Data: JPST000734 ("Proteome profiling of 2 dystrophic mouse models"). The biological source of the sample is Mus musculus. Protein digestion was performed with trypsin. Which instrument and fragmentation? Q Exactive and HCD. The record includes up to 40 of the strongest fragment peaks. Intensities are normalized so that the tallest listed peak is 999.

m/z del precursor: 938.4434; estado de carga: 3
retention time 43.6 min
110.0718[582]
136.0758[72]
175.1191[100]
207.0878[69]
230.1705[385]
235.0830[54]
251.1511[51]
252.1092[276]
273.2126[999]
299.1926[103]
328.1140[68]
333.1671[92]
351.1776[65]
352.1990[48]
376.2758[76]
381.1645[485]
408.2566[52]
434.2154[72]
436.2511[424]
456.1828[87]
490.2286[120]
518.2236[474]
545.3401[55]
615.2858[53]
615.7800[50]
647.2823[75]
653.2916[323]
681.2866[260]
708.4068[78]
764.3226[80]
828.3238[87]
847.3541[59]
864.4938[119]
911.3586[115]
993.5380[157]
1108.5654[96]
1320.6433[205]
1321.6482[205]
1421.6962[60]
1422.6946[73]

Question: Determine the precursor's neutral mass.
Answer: It is 2812.308 Da, since (m/z − 1.00728) × 3 gives that value.

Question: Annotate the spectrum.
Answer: 175.1191 [y1] | 545.3401 [y5] | 708.4068 [y6] | 864.4938 [y8] | 993.5380 [y9] | 1108.5654 [y10] | 1320.6433 [y12] | 1421.6962 [y13] | 381.1645 [b1] | 518.2236 [b2] | 681.2866 [b3] | 828.3238 [b4] | 647.2823 [b8^2] | 764.3226 [b4-64] | 911.3586 [b5-18] | 456.1828 [b5-18^2] | 490.2286 [a2] | 653.2916 [a3] | 251.1511 [IH internal] | 252.1092 [HN internal] | 328.1140 [PDD internal] | 351.1776 [HNV internal] | 352.1990 [TIH internal] | 110.0718 [immonium H] | 136.0758 [immonium Y] | 230.1705 [tag ion] | 1321.6482 [y12 isotope] | 1422.6946 [y13 isotope]

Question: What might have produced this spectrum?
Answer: (+229.16)-C(+47.98)HYM(+15.99)TIHNVTPDDEGVYSVIAR [0.90]

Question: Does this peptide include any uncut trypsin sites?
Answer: There are none.

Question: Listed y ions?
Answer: y1, y5, y6, y8, y9, y10, y12 and y13.

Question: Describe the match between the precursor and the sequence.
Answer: theoretical_mz=938.4406; error=+3.0 ppm.